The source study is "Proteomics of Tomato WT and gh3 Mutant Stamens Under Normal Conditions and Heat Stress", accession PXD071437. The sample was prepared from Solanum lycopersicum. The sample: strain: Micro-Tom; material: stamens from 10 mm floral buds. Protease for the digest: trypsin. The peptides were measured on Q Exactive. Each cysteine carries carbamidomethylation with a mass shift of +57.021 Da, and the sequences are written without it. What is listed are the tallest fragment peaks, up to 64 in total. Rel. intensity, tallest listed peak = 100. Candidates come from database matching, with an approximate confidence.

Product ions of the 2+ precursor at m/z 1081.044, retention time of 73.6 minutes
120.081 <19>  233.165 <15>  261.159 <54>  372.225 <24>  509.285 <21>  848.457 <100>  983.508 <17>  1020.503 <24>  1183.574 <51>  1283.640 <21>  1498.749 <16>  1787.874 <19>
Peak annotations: {"y_3": 372.225, "y_4": 509.285, "y_7": 848.457, "y_9": 1020.503, "y_10": 1183.574, "y_16": 1787.874, "b_2": 261.159, "a_2": 233.165, "Imm-F": 120.081}
Peptide: FLLTSTSEVYGDPLEHPQK
Confidence in the match: 90%
Molecular formula: C98H149N23O32; Theoretical neutral mass: 2160.0739 Da; Bonds covered: 7 of 18; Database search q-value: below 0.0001; Precursor neutral mass: 2160.073 Da